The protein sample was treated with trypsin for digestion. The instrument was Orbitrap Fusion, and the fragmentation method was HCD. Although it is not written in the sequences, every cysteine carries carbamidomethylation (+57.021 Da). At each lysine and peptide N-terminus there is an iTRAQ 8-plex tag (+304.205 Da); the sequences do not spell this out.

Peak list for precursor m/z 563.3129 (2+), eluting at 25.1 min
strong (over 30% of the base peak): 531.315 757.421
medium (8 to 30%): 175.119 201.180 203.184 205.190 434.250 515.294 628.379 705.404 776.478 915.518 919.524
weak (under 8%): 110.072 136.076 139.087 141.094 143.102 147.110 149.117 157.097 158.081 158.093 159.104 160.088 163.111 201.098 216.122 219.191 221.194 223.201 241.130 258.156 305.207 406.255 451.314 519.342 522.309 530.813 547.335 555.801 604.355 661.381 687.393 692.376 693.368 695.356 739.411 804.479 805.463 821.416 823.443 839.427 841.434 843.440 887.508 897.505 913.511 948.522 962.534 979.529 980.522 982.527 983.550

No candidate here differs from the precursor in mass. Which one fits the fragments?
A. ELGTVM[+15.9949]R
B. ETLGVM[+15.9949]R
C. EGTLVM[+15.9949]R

A, which is ELGTVM[+15.9949]R. The counts of b and y ions that match are 7 for A, 5 for B and 5 for C.

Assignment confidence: 99%
Matched peaks:
158.093 → y1-17
175.119 → y1
258.156 → y2-64
406.255 → a1
434.250 → b1
515.294 → y5-64
519.342 → a2
531.315 → p-64(2+)
547.335 → b2
604.355 → b3
687.393 → b4-18
692.376 → y6
705.404 → b4
776.478 → a5
804.479 → b5
887.508 → b6-64